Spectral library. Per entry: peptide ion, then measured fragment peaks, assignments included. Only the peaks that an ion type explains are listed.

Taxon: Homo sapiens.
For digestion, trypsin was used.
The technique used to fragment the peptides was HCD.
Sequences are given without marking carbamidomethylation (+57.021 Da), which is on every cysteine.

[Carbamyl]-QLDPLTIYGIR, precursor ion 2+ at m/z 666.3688
144.077 13 a(1)
172.071 40 b(1)
175.119 13 y(1)
267.148 4 b(2)-H2O
285.155 4 b(2)
294.179 6 internal PLT-H2O
312.189 4 internal PLT
466.785 9 y(8)++
508.287 15 y(4)
621.371 5 y(5)
722.422 24 y(6)
932.557 100 y(8)
1047.589 28 y(9)
1160.657 24 y(10)
Assignment confidence: 0.99